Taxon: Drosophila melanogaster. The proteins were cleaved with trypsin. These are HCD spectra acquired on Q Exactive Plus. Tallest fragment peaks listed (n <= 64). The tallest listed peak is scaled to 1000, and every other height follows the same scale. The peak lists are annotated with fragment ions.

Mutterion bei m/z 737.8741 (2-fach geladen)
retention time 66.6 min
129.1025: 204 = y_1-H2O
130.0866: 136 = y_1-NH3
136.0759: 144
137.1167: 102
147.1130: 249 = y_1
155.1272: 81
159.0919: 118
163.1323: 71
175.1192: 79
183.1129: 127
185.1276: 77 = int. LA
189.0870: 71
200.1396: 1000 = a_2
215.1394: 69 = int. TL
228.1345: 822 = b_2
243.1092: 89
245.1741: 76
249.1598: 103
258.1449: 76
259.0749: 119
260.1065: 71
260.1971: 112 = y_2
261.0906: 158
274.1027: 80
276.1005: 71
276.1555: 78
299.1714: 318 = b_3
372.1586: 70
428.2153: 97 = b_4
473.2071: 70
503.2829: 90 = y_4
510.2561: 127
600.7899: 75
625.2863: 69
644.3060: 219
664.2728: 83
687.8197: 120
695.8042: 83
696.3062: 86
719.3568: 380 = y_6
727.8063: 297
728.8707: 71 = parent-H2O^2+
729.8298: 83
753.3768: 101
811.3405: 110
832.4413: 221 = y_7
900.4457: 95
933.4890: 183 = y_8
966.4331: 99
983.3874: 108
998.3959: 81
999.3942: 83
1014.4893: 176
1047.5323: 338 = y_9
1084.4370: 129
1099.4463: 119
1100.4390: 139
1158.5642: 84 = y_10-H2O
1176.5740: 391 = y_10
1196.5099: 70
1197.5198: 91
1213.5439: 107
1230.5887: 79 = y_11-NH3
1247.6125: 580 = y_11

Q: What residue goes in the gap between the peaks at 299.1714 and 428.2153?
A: The step is 129.0439; glutamate (E) has residue mass 129.0426 and matches it.

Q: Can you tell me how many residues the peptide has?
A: Residues: 13.

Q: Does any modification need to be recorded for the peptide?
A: Nope.

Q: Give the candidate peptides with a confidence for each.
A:
1. NLAENTLSEQDIK	99%